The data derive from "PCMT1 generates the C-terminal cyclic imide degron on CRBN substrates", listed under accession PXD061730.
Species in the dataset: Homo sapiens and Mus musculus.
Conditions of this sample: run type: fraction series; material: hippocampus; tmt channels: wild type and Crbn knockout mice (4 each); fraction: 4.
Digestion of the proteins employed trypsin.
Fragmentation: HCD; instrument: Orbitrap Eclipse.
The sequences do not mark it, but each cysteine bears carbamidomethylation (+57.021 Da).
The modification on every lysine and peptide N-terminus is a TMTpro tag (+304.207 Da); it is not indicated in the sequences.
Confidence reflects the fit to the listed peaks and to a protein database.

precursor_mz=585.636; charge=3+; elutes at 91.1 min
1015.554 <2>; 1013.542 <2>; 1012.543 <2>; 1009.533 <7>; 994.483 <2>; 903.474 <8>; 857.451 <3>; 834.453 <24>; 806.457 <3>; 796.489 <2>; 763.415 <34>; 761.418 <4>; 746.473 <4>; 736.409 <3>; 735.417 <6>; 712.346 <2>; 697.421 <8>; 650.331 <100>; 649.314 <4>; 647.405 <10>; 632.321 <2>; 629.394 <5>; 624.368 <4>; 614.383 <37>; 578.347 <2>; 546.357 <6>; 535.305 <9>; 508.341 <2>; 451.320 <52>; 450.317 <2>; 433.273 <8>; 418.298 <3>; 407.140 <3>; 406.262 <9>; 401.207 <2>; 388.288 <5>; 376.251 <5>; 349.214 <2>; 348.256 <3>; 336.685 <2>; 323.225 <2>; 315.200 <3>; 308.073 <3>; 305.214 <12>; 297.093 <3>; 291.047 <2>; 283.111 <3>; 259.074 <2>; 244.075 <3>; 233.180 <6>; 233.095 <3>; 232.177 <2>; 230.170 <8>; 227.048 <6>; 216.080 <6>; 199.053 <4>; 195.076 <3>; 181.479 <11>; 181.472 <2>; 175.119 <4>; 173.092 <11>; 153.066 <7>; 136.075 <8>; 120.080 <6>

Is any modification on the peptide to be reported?
Yes. Modification(s): oxidation on M7.

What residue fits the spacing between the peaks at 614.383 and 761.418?
The gap comes to 147.035. The residue that fits is methionine (M) with oxidation, residue mass 147.035.

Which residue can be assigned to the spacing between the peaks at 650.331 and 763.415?
Peak-to-peak difference 113.084; matches leucine or isoleucine (L/I), residue mass 113.084.

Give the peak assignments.
650.331 b3; 451.320 y1; 614.383 y2; 763.415 b4; 834.453 b5; 305.214 cleaved tag; 406.262 b1; 535.305 b2; 697.421 y3-CH4SO; 136.075 imm. Y; 735.417 a4; 761.418 y3; 857.451 y4-CH4SO; 308.073 internal CM(ox); 806.457 a5; 632.321 b3-H2O; 994.483 b6

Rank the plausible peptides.
TEDLACM(ox)YK [0.99]

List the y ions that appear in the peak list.
y1, y2 and y3.

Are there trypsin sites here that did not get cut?
Zero.

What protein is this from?
Cullin-3 (Cul3, Q9JLV5, Mus musculus), residues 293 to 301 (shared; other genes: 1).